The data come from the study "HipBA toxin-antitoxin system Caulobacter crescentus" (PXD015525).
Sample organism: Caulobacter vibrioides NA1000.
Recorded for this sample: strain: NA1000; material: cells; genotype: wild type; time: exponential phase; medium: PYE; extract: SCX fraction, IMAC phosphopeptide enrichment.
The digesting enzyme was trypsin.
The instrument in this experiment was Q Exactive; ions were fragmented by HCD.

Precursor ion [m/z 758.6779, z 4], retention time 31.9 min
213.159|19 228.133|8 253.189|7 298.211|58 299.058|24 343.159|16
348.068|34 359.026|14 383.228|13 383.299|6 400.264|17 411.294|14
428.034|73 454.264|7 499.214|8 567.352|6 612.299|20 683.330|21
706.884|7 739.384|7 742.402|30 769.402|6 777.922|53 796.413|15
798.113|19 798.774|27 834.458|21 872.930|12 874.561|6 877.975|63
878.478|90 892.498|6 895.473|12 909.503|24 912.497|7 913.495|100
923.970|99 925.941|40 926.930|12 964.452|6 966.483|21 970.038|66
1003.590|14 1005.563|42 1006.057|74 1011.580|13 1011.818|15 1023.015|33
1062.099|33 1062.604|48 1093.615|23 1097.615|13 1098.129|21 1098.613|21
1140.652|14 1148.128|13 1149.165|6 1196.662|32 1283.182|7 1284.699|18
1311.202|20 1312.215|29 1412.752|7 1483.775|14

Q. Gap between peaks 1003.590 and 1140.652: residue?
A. Observed difference: 137.062. Matching residue: histidine (H). Residue mass: 137.059.

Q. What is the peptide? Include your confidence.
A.
1) VVVIGGDPTALAIASLAAQSGHETFLLRPK (confident)

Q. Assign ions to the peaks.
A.
400.264: y3
1003.590: y8
1140.652: y9
1284.699: y11
1412.752: y12
706.884: y12 2+
1483.775: y13
742.402: y13 2+
777.922: y14 2+
834.458: y15 2+
877.975: y16 2+
913.495: y17 2+
970.038: y18 2+
1005.563: y19 2+
1062.099: y20 2+
1097.615: y21 2+
1148.128: y22 2+
1196.662: y23 2+
798.113: y23 3+
1311.202: y26 2+
298.211: b3
411.294: b4
909.503: b10
1093.615: b12
769.402: y14-NH3 2+
1006.057: b22-H2O 2+
383.299: a4
213.159: int VI
228.133: int IGG
343.159: int IGGD
383.228: int PTAL
454.264: int PTALA
567.352: int PTALAI
878.478: y16 2+ isotope
1062.604: y20 2+ isotope

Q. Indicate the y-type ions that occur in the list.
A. y3, y8, y9, y11, y12, y13, y14, y15, y16, y17, y18, y19, y20, y21, y22, y23 and y26.

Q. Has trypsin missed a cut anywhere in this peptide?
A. None were missed.

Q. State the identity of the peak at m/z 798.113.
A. At m/z 798.113: y23 3+, corresponding to the last 23 residues (PTALAIASLAAQSGHETFLLRPK), charge 3+.

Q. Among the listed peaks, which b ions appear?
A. b3, b4, b10 and b12.